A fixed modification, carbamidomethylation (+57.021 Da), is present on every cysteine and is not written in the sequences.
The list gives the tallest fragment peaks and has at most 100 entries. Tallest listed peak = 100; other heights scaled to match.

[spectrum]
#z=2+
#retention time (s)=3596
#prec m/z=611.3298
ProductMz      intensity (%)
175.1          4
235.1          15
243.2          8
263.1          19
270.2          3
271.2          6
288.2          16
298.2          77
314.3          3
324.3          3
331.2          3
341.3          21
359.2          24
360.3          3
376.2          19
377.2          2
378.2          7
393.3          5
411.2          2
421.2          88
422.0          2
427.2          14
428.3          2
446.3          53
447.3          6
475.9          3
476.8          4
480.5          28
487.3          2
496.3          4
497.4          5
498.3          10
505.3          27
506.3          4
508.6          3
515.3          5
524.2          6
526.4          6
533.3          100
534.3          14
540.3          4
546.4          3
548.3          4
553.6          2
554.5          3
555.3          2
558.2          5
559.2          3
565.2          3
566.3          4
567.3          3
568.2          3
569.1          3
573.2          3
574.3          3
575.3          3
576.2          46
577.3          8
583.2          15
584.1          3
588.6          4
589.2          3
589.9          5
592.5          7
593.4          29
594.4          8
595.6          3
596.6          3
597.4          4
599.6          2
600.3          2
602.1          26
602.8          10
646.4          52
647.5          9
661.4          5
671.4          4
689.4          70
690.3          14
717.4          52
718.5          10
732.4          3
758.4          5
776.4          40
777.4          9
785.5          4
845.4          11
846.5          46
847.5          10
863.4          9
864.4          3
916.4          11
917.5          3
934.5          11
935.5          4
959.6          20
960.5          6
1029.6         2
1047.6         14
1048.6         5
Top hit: DFLEAISSALR, confident, 99%
Modified residues: none; Formula: C54H88N14O18; Calculated mass: 1220.6401 Da; Precursor mass error: +4.0 ppm; Share of listed intensity explained: 66%; Cleavages seen: 9 of 10; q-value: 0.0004; Cleavage: one end was not made by the enzyme
Fragment matches: 175.1 [y(1)] | 235.1 [a(2)] | 263.1 [b(2)] | 270.2 [y(2)-H2O] | 271.2 [y(2)-NH3] | 288.2 [y(2)] | 341.3 [y(3)-H2O] | 359.2 [y(3)] | 360.3 [y(3) isotope] | 376.2 [b(3)] | 377.2 [b(3) isotope] | 446.3 [y(4)] | 447.3 [y(4) isotope] | 480.5 [y(9)^2] | 487.3 [b(4)-H2O] | 505.3 [b(4)] | 506.3 [b(4) isotope] | 533.3 [y(5)] | 534.3 [y(5) isotope] | 548.3 [a(5)] | 558.2 [b(5)-H2O] | 576.2 [b(5)] | 577.3 [b(5) isotope] | 646.4 [y(6)] | 647.5 [y(6) isotope] | 661.4 [a(6)] | 671.4 [b(6)-H2O] | 689.4 [b(6)] | 690.3 [b(6) isotope] | 717.4 [y(7)] | 718.5 [y(7) isotope] | 758.4 [b(7)-H2O] | 776.4 [b(7)] | 777.4 [b(7) isotope] | 845.4 [b(8)-H2O] | 846.5 [y(8)] | 847.5 [y(8) isotope] | 863.4 [b(8)] | 864.4 [b(8) isotope] | 916.4 [b(9)-H2O] | 917.5 [b(9)-H2O isotope] | 934.5 [b(9)] | 935.5 [b(9) isotope] | 959.6 [y(9)] | 960.5 [y(9) isotope] | 1029.6 [b(10)-H2O] | 1047.6 [b(10)] | 1048.6 [b(10) isotope]

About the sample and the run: Sample details: run type: standard; material: synthetic tryptic peptide pool. Spectra from Orbitrap Fusion ETD, fragmentation method CID. Fragment tolerance: 0.5 m/z. The sample consists of synthetic peptides.